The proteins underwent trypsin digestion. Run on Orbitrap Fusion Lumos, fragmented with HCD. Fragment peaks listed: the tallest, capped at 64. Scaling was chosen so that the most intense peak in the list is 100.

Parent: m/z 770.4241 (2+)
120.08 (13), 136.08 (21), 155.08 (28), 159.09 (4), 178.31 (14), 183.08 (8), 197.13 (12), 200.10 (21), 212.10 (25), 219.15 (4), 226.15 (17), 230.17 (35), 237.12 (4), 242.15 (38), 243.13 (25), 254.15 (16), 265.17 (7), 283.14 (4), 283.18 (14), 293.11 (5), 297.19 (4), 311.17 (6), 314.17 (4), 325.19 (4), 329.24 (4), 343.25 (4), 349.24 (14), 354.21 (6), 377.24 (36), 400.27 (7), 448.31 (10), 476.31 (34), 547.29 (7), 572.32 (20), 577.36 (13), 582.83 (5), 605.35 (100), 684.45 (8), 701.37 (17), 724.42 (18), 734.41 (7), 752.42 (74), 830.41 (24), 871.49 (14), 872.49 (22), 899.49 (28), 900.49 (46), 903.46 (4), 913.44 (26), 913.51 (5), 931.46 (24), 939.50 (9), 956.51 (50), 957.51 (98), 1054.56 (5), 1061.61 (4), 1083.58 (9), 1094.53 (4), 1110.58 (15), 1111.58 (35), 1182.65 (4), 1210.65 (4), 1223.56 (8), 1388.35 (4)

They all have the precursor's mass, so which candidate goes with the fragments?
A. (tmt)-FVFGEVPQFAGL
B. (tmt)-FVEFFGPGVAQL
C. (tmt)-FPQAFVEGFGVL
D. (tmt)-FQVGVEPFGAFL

Answer B: (tmt)-FVEFFGPGVAQL.

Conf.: 99%
Ions assigned: F immonium at 120.08, internal GPG at 212.10, intact tag at 230.17, y2-H2O+ at 242.15, y2-NH3+ at 243.13, internal PGV at 254.15, internal GPGV at 311.17, y3-NH3+ at 314.17, internal PGVA at 325.19, a1+ at 349.24, b1+ at 377.24, a2+ at 448.31, b2+ at 476.31, a3+ at 577.36, b3+ at 605.35, a4+ at 724.42, b4-H2O+ at 734.41, b4+ at 752.42, a5+ at 871.49, b5+ at 899.49, b6+ at 956.51, b8+ at 1110.58